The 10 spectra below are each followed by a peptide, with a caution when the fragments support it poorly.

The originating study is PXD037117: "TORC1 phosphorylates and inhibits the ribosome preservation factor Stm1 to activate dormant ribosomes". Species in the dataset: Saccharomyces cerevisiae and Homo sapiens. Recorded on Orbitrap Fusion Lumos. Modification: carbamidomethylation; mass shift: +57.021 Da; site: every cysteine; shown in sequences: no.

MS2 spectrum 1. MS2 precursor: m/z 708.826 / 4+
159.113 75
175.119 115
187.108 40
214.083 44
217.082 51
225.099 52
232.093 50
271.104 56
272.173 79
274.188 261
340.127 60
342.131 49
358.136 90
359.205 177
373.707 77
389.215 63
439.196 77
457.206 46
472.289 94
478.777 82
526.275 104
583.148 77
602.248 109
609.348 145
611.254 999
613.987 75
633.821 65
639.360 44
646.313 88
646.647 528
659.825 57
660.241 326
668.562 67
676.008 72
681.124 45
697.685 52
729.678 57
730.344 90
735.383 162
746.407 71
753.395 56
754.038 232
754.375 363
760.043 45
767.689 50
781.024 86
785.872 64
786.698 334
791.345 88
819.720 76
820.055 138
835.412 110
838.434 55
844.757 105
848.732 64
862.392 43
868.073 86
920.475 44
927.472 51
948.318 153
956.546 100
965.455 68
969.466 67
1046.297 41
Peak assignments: nothing assigned
Assignment: unidentified

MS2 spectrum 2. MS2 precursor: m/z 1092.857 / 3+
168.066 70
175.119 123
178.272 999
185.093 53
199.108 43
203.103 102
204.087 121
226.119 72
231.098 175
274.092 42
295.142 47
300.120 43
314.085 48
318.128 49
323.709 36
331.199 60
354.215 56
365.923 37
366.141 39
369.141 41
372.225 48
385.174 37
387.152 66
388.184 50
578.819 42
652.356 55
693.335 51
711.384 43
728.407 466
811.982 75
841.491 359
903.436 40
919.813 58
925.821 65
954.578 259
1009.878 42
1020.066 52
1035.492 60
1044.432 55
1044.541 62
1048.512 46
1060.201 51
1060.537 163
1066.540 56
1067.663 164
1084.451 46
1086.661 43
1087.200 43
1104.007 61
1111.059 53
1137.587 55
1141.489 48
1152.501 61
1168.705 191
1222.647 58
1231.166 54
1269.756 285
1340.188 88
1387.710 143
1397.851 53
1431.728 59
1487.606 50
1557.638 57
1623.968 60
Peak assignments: 175.12 y1 +R; 728.41 y6; 841.49 y7 +L; 954.58 y8 +I; 1067.66 y9 +L; 1168.71 y10 +T; 1269.76 y11 +T; 1397.85 y12 +K; 811.98 y14^2 +PQ; 231.10 b2 +TE; 318.13 b3 +S; 1141.49 b11; 1487.61 b14 +SMQ; 711.38 y6-17; 1231.17 y22-98^2; 1387.71 y25-98^2; 300.12 b3-18; 387.15 b4-18; 203.10 a2; 1060.20 precursor-98^3; 1087.20 precursor-17^3; 185.09 internal SP; 199.11 internal PT; 226.12 internal PQ; 331.20 internal KTT; 354.22 internal PQK; 385.17 internal PSEA; 1060.54 precursor-98^3 isotope
Assignment: TESSPSEASQHSMQS(ph)PQKTTLILPTQQVR (confidence 90%) / TESSPSEASQHS(ph)MQSPQKTTLILPTQQVR (confidence 5%)
The peaks do not settle the modification site.
Calculated monoisotopic mass: 3275.5493 Da

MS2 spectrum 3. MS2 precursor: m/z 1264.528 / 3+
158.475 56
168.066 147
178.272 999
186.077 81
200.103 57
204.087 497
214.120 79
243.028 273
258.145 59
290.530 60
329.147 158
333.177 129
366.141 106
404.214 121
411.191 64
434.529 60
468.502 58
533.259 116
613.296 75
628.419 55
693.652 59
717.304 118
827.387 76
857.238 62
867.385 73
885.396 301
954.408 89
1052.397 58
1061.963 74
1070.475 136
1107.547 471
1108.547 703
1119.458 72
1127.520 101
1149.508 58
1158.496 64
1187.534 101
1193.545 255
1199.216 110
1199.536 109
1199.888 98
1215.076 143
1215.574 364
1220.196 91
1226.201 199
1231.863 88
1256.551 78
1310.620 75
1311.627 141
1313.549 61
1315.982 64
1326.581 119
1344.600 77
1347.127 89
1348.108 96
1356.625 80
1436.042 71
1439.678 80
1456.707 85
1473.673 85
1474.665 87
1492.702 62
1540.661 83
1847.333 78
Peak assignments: nothing assigned
Assignment: no confident match

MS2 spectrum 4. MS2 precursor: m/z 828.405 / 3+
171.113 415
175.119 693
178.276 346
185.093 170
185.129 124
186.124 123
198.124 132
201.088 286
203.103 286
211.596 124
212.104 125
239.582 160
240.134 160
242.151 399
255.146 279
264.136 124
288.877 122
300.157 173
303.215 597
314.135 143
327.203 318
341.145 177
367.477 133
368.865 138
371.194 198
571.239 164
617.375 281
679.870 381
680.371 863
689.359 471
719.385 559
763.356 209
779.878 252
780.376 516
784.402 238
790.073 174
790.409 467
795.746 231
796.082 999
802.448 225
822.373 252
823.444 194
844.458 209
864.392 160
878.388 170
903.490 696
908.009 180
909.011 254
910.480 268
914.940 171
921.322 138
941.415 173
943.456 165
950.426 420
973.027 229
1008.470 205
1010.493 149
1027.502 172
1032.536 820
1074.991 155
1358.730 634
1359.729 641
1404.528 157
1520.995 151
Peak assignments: nothing assigned
Assignment: no peptide assigned

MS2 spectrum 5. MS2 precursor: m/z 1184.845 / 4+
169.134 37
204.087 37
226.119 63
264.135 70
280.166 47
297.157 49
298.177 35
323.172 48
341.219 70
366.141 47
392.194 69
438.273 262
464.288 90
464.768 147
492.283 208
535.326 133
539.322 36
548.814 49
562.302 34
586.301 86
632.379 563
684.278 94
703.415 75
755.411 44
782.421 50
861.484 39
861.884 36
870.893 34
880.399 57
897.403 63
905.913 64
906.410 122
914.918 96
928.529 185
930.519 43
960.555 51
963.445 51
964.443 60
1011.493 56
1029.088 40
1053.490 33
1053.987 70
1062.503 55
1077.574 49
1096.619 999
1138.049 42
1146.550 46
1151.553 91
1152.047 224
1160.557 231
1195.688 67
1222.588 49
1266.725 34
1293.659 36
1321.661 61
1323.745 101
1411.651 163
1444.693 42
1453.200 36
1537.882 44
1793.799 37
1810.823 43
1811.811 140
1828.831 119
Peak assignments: nothing assigned
Assignment: unknown

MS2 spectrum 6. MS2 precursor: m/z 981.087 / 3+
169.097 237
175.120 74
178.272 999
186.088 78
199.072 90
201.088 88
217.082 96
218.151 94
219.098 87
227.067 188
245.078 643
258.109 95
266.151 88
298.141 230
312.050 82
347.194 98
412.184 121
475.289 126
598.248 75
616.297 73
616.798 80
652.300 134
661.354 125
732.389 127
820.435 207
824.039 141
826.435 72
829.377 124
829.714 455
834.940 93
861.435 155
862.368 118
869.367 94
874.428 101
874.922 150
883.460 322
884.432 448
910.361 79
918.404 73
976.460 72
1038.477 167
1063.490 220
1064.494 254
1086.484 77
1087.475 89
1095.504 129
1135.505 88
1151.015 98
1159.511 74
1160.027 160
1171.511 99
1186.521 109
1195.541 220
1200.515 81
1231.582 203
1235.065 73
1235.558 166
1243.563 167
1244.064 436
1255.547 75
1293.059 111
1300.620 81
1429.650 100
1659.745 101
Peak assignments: 218.15 y2 +AK; 347.19 y3 +E; 475.29 y4 +K; 661.35 y6 +GE; 732.39 y7 +A; 861.44 y8 +E; 976.46 y9 +D; 1063.49 y10 +S; 1231.58 y12 +PA; 616.30 y12^2; 245.08 b2 +ED; 1429.65 y14-98; 1659.75 y16-98; 1159.51 y22-98^2; 1243.56 y24-98^2; 227.07 b2-18; 217.08 a2; 258.11 internal EAG; 298.14 internal PAE; 412.18 internal PAEN; 598.25 internal PAENGE; 616.80 y12^2 isotope; 1064.49 y10 isotope; 1160.03 y22-98^2 isotope; 1244.06 y24-98^2 isotope
Assignment: EDLPAENGETKTEES(ph)PASDEAGEKEAK (confidence 95%)
Calculated monoisotopic mass: 2940.2397 Da

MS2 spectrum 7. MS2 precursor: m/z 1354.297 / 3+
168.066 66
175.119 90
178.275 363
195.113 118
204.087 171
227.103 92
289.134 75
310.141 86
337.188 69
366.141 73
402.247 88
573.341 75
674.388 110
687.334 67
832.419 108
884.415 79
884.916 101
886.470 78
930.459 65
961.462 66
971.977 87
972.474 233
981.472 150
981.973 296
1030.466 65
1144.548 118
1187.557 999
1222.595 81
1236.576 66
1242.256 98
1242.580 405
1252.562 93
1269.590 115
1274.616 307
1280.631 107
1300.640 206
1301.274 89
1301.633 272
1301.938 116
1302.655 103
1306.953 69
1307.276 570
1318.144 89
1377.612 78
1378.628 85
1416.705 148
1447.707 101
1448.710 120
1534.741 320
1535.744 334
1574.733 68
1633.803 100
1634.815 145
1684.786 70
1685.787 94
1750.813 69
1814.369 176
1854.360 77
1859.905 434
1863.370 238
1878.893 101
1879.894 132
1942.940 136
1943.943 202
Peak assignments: nothing assigned
Assignment: unknown

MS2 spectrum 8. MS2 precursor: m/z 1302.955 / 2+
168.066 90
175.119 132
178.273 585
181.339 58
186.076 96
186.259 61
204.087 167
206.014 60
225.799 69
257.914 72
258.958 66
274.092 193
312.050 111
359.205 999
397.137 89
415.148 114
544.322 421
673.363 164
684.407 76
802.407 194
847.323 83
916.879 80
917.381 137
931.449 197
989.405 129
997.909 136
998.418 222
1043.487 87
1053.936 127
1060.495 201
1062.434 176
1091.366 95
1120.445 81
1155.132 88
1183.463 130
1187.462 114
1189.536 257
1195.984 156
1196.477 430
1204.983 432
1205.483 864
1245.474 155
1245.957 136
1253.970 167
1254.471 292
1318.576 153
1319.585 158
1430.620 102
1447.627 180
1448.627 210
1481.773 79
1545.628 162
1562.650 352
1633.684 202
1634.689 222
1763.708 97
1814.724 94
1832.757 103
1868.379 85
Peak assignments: 175.12 y1 +R; 359.21 y3 +PS; 544.32 y5 +GK; 673.36 y6 +E; 802.41 y7 +E; 931.45 y8 +E; 1060.50 y9 +E; 1189.54 y10 +E; 1318.58 y11 +E; 1447.63 y12 +E; 1562.65 y13 +D; 1633.68 y14 +A; 1545.63 y13-17; 997.91 y17-98^2; 1062.43 y18-98^2; 415.15 b4-98; 1253.97 precursor-98^2; 998.42 y17-98^2 isotope; 1254.47 precursor-98^2 isotope; 1319.59 y11 isotope; 1448.63 y12 isotope; 1634.69 y14 isotope
Assignment: S(ph)TDEYS(ph)EADEEEEEEEGKPSR (confidence 65%) / ST(ph)DEYS(ph)EADEEEEEEEGKPSR (confidence 30%)
The peaks do not settle the modification site.

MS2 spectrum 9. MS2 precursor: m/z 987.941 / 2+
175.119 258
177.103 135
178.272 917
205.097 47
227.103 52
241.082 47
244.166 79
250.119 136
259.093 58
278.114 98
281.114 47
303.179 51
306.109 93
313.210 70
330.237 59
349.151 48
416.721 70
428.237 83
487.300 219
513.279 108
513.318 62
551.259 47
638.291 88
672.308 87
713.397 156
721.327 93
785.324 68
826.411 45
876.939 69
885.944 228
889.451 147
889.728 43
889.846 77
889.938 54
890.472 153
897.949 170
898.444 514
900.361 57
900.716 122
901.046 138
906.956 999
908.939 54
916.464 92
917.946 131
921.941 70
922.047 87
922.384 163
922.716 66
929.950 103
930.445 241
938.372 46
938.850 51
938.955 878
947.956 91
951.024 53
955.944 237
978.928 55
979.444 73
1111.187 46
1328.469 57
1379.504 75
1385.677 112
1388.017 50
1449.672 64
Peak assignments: 175.12 y1 +R; 303.18 y2 +Q; 487.30 y4 +LA; 713.40 y6 +PE; 313.21 b2 +RR; 428.24 b3 +D; 672.31 b5 +ED; 1449.67 y12-98; 938.96 precursor-98^2; 955.94 precursor-64^2
Assignment: RRDEDM(ox)LYS(ph)PELAQR (confidence 98%)
Calculated monoisotopic mass: 1973.8666 Da

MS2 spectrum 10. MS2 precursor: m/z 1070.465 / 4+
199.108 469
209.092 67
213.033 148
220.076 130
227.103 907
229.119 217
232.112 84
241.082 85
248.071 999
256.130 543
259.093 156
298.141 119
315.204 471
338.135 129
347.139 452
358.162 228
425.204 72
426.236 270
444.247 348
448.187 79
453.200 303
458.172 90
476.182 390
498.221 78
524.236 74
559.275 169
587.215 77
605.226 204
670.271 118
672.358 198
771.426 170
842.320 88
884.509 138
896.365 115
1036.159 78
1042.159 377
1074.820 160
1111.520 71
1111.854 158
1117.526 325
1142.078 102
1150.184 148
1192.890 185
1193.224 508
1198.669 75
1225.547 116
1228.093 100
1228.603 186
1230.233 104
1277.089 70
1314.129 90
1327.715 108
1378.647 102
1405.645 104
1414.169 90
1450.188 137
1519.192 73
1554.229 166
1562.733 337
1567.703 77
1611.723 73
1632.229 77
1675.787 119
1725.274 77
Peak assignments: 315.20 y3 +PAK; 444.25 y4 +E; 559.28 y5 +D; 672.36 y6 +I; 771.43 y7 +V; 884.51 y8 +L; 1198.67 y11 +EGK; 1327.72 y12 +E; 1277.09 y24^2; 1611.72 y31^2; 1074.82 y31^3; 1150.18 y33^3 +PE; 1225.55 y35^3 +PE; 248.07 b2 +SC; 347.14 b3 +V; 476.18 b4 +E; 605.23 b5 +E; 426.24 y4-18; 1142.08 y22-98^2; 1314.13 y26-98^2; 1378.65 y27-98^2; 1414.17 y28-98^2; 1562.73 y31-98^2; 1675.79 y33-98^2; 458.17 b4-18; 587.22 b5-18; 220.08 a2; 448.19 a4; 199.11 internal EP-28; 209.09 internal EP-18; 227.10 internal EP; 229.12 internal VE; 241.08 internal EE-18; 259.09 internal EE; 298.14 internal PEA; 358.16 internal VEE; 453.20 internal EPEP; 498.22 internal PEAAE; 524.24 internal PEPEA
Assignment: SCVEEPEPEPEAAEGDGDKKGNAEGS(ph)SDEEGKLVIDEPAK (confidence 55%) / SCVEEPEPEPEAAEGDGDKKGNAEGSS(ph)DEEGKLVIDEPAK (confidence 45%)
The peaks do not settle the modification site.